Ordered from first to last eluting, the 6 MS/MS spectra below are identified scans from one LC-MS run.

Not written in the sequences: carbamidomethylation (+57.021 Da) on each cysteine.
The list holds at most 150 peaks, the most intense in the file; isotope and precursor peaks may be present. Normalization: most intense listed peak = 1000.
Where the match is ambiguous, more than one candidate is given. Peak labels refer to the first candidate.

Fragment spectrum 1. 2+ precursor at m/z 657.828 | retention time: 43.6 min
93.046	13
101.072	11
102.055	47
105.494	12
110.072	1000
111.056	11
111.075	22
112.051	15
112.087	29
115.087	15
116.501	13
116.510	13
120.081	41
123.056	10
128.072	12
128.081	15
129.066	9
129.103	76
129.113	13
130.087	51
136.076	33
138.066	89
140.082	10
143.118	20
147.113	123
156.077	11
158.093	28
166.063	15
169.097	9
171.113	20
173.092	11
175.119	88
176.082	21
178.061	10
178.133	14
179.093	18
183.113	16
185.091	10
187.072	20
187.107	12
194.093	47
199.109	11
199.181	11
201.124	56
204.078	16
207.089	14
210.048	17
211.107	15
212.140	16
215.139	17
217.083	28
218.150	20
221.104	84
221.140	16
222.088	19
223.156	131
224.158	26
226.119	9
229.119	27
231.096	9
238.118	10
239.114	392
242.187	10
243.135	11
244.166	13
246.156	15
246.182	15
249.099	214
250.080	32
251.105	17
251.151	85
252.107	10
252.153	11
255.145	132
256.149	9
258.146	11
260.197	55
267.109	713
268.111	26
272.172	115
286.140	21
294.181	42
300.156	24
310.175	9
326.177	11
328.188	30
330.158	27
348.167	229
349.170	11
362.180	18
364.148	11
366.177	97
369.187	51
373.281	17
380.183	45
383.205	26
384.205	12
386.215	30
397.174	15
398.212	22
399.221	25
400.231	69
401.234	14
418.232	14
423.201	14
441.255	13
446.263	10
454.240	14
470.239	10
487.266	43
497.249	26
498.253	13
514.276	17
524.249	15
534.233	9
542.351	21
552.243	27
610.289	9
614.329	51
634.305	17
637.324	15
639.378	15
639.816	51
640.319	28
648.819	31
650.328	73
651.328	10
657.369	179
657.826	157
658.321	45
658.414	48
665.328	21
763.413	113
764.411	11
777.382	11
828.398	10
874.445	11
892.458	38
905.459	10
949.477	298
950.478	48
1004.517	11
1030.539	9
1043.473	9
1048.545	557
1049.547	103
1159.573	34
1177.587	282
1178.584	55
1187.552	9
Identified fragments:
y1 +R	175.119
y2 +P	272.172
y3 +N	386.215
y4 +T	487.266
y5 +Y	650.328
y6 +L	763.413
y7 +E	892.458
y8 +G	949.477
y9 +V	1048.545
y10 +E	1177.587
b2 +HE	267.109
b3 +V	366.177
b4 +G	423.201
b5 +E	552.243
b6 +L	665.328
b7 +Y	828.398
b9 +TN	1043.473
y1-17	158.093
y2-17	255.145
y3-17	369.187
y4-17	470.239
y7-18	874.445
y9-18	1030.539
y10-18	1159.573
b2-18	249.099
b3-18	348.167
b5-18	534.233
a2	239.114
a5	524.249
parent-18^2+	648.819
parent^2+	657.826
GE internal	187.072
EV-28 internal	201.124
EV-18 internal	211.107
EL-28 internal	215.139
EV internal	229.119
EL internal	243.135
EVG internal	286.140
GEL internal	300.156
immonium E	102.055
immonium H	110.072
immonium R-17	112.087
immonium R	129.113
immonium Y	136.076
immonium H isotope	111.075
y2-17 isotope	256.149
b2 isotope	268.111
b3-18 isotope	349.170
y5 isotope	651.328
y6 isotope	764.411
y8 isotope	950.478
y9 isotope	1049.547
y10 isotope	1178.584
Leading candidate: HEVGELYTNPR (confidence 99%)
Modified residues: none; Explained intensity: 68%; Bond coverage: 10 of 10; Neutral mass: 1313.641 Da; Residues the ladder does not order: none

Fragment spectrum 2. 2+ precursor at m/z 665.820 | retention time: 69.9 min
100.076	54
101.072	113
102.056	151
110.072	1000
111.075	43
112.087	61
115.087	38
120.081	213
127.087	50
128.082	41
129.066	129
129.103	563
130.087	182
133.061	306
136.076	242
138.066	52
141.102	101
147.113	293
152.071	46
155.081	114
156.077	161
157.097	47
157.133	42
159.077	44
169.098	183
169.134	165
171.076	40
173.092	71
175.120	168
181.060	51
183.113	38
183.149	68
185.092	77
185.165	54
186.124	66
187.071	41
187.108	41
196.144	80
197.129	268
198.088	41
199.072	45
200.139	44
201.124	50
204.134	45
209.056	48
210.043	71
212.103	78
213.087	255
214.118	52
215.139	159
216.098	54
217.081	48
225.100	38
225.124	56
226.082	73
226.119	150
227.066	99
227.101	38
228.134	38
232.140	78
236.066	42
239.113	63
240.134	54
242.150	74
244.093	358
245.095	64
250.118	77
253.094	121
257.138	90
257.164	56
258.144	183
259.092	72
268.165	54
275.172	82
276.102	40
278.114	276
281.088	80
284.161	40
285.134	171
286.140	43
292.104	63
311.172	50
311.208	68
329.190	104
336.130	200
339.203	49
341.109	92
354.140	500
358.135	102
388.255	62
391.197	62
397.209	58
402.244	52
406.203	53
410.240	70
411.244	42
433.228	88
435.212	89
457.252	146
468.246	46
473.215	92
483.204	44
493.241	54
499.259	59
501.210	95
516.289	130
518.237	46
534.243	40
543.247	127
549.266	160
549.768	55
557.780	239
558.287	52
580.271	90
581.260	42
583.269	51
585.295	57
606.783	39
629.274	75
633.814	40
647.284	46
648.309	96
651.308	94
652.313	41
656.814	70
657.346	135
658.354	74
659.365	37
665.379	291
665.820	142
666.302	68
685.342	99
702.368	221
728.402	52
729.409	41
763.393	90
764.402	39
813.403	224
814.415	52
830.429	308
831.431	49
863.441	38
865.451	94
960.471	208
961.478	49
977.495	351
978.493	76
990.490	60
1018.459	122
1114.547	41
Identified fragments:
y1 +N	133.061
y3 +RI	402.244
y4 +N	516.289
y5 +W	702.368
y6 +Q	830.429
y7 +F	977.495
y8 +H	1114.547
y8^2+	557.780
b2 +TD	217.081
b3 +H	354.140
b4 +F	501.210
b5 +Q	629.274
b8^2+ +WNR	543.247
y2-18	228.134
y4-17	499.259
y5-17	685.342
y6-17	813.403
y7-17	960.471
y8-17^2+	549.266
y9-17^2+	606.783
b2-18	199.072
b3-18	336.130
b4-18	483.204
b8-18^2+	534.243
a4	473.215
parent-18^2+	656.814
parent^2+	665.820
immonium Q	101.072
immonium H	110.072
immonium R-17	112.087
immonium F	120.081
immonium H isotope	111.075
y8-17^2+ isotope	549.768
y8^2+ isotope	558.287
y6 isotope	831.431
y7-17 isotope	961.478
y7 isotope	978.493
Leading candidate: TDHFQWNRIN (confidence 99%)
Modified residues: none; Explained intensity: 35%; Bond coverage: 8 of 9; Neutral mass: 1329.625 Da; Residues the ladder does not order: T1-D2

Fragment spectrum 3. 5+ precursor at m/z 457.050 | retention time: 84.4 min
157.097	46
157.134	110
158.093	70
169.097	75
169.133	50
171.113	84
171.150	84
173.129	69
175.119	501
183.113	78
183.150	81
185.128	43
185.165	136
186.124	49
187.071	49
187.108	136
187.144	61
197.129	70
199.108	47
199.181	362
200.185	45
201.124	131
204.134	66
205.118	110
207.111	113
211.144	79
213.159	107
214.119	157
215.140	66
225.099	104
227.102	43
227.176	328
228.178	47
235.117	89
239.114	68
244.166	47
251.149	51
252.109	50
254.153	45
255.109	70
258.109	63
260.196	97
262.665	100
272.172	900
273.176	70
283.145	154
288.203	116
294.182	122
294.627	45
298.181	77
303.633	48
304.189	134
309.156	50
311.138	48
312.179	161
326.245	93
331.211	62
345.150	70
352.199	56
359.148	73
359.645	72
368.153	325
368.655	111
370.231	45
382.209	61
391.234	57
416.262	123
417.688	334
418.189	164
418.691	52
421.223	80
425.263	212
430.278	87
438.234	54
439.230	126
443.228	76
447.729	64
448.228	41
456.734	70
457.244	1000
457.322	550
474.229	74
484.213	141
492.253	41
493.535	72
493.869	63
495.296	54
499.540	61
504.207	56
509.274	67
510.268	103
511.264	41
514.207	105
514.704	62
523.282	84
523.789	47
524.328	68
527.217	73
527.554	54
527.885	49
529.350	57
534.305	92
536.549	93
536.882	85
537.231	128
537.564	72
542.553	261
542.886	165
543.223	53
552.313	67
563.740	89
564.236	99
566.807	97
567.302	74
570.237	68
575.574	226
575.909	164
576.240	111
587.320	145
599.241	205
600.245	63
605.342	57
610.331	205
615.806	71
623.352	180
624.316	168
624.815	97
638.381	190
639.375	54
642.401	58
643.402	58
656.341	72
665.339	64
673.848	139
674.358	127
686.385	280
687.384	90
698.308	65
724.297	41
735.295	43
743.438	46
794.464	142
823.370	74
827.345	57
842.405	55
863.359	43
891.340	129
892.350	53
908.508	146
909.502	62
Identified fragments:
y1 +R	175.119
y2 +H	312.179
y3 +L	425.263
y4 +V	524.328
y4^2+	262.665
y5 +N	638.381
y7 +GV	794.464
y8 +N	908.508
y9^2+ +H	523.282
y10^2+ +S	566.807
y11^2+ +D	624.316
y12^2+ +V	673.848
b2 +LT	215.140
b3 +H	352.199
b4 +S	439.230
b5 +I	552.313
b6 +A	623.352
y1-17	158.093
y4-17^2+	254.153
y11-17^2+	615.806
y12-17^2+	665.339
b2-18	197.129
b4-18	421.223
b5-18	534.305
b6-18	605.342
a2	187.144
VGG internal	214.119
y11^2+ isotope	624.815
Leading candidate: LTHSIAVGGVVDSHNGVNVLHR (confidence 99%)
Modified residues: none; Explained intensity: 20%; Bond coverage: 16 of 21; Neutral mass: 2280.214 Da; Residues the ladder does not order: L1-T2, V7-V10, G16-V17

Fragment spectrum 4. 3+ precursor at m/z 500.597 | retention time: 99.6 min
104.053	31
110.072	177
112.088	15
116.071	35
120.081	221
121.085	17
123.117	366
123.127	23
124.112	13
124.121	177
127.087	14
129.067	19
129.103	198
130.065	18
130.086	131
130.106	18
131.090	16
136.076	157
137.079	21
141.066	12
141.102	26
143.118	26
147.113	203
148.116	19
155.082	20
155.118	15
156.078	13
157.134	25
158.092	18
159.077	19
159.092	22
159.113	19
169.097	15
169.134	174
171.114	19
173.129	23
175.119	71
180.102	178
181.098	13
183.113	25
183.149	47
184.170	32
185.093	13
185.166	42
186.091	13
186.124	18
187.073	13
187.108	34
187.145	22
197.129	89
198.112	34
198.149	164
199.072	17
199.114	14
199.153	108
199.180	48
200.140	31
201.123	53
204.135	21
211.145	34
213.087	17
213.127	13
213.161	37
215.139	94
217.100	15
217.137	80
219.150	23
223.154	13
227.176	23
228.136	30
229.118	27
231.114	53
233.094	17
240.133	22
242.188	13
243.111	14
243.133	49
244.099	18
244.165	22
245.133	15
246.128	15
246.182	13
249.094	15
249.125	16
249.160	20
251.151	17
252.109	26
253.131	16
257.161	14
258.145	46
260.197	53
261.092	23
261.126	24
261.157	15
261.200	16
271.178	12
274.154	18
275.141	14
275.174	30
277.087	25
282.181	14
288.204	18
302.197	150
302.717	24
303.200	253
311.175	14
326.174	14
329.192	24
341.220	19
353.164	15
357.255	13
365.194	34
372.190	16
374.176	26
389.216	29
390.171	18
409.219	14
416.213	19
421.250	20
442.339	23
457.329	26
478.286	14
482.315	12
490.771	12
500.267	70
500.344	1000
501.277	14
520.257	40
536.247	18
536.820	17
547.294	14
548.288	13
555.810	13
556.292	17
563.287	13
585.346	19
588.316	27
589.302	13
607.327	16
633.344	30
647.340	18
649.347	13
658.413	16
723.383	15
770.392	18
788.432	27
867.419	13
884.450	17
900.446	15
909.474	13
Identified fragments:
y1 +K	147.113
y2 +Q	275.174
y3 +N	389.216
y4 +M	520.257
y5 +I	633.344
y6 +H	770.392
y7 +N	884.450
y9^2+ +LL	555.810
b2 +LM[+15.9949]	261.126
b3 +E	390.171
b8^2+	490.771
b9^2+ +M	556.292
y1-18	129.103
y1-17	130.086
y2-18	257.161
y2-17	258.145
y3-17	372.190
y7-17	867.419
y9-17^2+	547.294
b2-64	197.129
b3-64	326.174
immonium M	104.053
immonium H	110.072
y1-18 isotope	130.106
y1-17 isotope	131.090
y1 isotope	148.116
Leading candidate: LM[+15.9949]ELLNHIMNQK (confidence 99%)
Modified residues: oxidation on M2; Explained intensity: 18%; Bond coverage: 9 of 11; Neutral mass: 1498.769 Da; Residues the ladder does not order: L1-M2

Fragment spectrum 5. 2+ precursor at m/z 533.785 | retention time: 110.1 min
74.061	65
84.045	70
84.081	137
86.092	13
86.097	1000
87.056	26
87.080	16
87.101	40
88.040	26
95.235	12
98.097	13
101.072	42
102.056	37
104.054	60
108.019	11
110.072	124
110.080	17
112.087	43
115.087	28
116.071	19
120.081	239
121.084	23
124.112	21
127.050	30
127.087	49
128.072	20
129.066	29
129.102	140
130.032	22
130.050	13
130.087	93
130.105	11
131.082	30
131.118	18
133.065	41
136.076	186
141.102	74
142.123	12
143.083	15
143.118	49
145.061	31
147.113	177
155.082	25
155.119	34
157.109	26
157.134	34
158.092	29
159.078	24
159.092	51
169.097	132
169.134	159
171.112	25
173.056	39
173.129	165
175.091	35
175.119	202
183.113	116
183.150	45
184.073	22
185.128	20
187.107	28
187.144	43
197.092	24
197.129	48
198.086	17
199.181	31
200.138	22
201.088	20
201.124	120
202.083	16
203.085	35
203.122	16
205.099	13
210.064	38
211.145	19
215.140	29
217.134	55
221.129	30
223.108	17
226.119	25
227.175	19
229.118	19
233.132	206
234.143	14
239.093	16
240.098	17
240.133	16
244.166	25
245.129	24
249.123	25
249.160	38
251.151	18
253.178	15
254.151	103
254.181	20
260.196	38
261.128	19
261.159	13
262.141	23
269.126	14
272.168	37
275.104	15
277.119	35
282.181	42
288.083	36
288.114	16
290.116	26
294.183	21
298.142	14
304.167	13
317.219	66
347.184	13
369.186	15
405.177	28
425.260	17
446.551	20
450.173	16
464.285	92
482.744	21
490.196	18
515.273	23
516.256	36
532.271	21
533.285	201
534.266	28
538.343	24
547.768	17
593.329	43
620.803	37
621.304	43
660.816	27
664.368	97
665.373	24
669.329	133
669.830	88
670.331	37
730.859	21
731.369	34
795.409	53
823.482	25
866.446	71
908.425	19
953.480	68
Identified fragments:
y1 +K	147.113
y2 +L	260.196
y3 +G	317.219
y4 +F	464.285
y5 +E	593.329
y6 +A	664.368
y7 +M	795.409
y8 +A	866.446
y9 +S	953.480
b2 +LS	201.124
y1-18	129.102
y1-17	130.087
b2-18	183.113
b3-18	254.151
a2	173.129
a3	244.166
SA-28 internal	131.082
GL-28 internal	143.118
SA internal	159.078
GL internal	171.112
AM-28 internal	175.091
AE internal	201.088
AM internal	203.085
FG internal	205.099
EF-28 internal	249.123
EF internal	277.119
SAM internal	290.116
AEFG internal	405.177
immonium E-18	84.045
immonium K-17	84.081
immonium L/I	86.097
immonium E	102.056
immonium M	104.054
immonium F	120.081
immonium L/I isotope	87.101
immonium F isotope	121.084
y6 isotope	665.373
Leading candidate: LSAMAEFGLK (confidence 99%)
Modified residues: none; Explained intensity: 47%; Bond coverage: 9 of 9; Neutral mass: 1065.555 Da; Residues the ladder does not order: none

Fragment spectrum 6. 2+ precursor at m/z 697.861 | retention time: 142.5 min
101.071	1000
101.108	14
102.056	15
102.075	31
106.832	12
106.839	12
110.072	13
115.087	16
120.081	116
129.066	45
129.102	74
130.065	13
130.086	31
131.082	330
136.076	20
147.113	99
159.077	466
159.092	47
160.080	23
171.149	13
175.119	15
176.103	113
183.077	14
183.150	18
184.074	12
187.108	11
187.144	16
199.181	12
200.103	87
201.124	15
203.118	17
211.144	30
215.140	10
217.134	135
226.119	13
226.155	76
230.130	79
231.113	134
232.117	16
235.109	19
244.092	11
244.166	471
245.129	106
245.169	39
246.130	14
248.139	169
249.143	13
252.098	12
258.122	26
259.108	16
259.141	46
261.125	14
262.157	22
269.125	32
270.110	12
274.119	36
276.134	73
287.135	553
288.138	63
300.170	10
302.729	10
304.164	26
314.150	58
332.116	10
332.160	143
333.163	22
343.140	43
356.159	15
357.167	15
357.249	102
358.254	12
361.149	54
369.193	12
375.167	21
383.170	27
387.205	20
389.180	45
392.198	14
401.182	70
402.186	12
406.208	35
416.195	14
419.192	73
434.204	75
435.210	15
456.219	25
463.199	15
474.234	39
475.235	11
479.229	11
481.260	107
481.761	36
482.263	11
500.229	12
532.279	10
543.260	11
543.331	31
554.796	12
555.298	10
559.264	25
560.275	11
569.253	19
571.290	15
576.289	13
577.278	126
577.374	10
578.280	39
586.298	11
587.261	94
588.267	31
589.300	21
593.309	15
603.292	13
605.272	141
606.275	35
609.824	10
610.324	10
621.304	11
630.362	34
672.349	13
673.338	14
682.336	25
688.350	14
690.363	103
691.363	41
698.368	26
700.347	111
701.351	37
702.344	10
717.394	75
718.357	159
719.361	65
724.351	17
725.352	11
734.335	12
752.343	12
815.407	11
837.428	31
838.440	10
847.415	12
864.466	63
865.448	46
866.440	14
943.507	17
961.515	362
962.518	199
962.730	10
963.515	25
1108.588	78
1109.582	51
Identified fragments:
y1 +K	147.113
y2 +P	244.166
y3 +L	357.249
y4 +W	543.331
y5 +S	630.362
y6 +S	717.394
y7 +F	864.466
y8 +P	961.515
y8^2+	481.260
y9 +F	1108.588
y9^2+	554.796
b2 +SA	159.077
b3 +Q	287.135
b4 +F	434.204
y1-18	129.102
y1-17	130.086
y2-18	226.155
y8-18	943.507
y10-18^2+	609.824
b3-18	269.125
b3-17	270.110
b4-18	416.195
a2	131.082
a3	259.141
a4	406.208
LP-28 internal	183.150
AQ internal	200.103
LP internal	211.144
FP-28 internal	217.134
FS internal	235.109
FP internal	245.129
QF-28 internal	248.139
SW internal	274.119
QF internal	276.134
WL internal	300.170
PFS-18 internal	314.150
PFS internal	332.160
SSW-18 internal	343.140
SSW internal	361.149
SWL-18 internal	369.193
SWL internal	387.205
FPF internal	392.198
PFSS internal	419.192
SSWL internal	474.234
FPFS internal	479.229
PFSSW internal	605.272
PFSSWL internal	718.357
immonium Q	101.071
immonium K	101.108
immonium F	120.081
immonium W	159.092
immonium Q isotope	102.075
b2 isotope	160.080
y2 isotope	245.169
FP internal isotope	246.130
QF-28 internal isotope	249.143
b3 isotope	288.138
PFS internal isotope	333.163
y3 isotope	358.254
b4 isotope	435.210
SSWL internal isotope	475.235
y8^2+ isotope	481.761
y8^2+ 2nd isotope	482.263
y9^2+ isotope	555.298
PFSSW internal isotope	606.275
y10-18^2+ isotope	610.324
PFSSWL internal isotope	719.361
y8 isotope	962.518
y8 2nd isotope	963.515
y9 isotope	1109.582
Leading candidate: SAQFPFSSWLPK (confidence 99%)
Modified residues: none; Explained intensity: 76%; Bond coverage: 10 of 11; Neutral mass: 1393.707 Da; Residues the ladder does not order: S1-A2

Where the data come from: The study covers Caenorhabditis elegans and Homo sapiens. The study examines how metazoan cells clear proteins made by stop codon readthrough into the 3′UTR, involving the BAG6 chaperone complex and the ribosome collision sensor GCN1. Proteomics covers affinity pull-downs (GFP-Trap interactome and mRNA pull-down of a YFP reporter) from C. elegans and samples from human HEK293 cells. Digestion enzyme: trypsin. The measurements used Q Exactive HF as the mass spectrometer and HCD for fragmentation.